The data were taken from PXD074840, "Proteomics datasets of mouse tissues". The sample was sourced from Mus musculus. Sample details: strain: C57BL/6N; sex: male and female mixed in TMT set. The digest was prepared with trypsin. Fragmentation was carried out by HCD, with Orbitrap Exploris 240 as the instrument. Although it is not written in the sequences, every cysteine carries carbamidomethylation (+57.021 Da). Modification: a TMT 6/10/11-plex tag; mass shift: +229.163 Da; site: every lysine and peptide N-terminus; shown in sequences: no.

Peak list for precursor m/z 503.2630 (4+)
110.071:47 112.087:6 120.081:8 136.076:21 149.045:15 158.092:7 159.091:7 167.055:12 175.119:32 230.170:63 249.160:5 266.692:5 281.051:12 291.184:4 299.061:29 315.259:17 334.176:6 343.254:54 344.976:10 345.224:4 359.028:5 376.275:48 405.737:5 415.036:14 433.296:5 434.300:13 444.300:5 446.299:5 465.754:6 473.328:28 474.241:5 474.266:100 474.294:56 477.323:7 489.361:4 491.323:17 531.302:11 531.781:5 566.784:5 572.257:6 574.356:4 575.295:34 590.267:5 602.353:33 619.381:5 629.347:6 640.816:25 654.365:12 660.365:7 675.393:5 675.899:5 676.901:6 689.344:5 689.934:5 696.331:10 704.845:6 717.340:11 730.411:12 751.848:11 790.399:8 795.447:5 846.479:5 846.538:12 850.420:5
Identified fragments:
* 110.071 = immonium H
* 112.087 = immonium R-NH3
* 136.076 = immonium Y
* 230.170 = intact tag
* 315.259 = a1
* 343.254 = b1
* 376.275 = y1
* 405.737 = y4^2
* 446.299 = a2
* 465.754 = y5-NH3^2
* 474.266 = y5^2
* 474.294 = b2
* 531.781 = y6^2
* 566.784 = y7-NH3^2
* 572.257 = DHRY internal
* 574.356 = a3
* 575.295 = y7^2
* 602.353 = b3
* 640.816 = y8^2
* 654.365 = y3
* 696.331 = y9-NH3^2
* 704.845 = y9^2
* 730.411 = b4
Interpretation: IMQQMSDHRYDK [0.99]
Modifications: only the fixed ones
Theoretical neutral mass: 2009.0228 Da
Bonds covered: 10 of 11
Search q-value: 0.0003
Taxon: Mus musculus
Observed mass: 2009.023 Da
Order not shown by the fragments: Y10-D11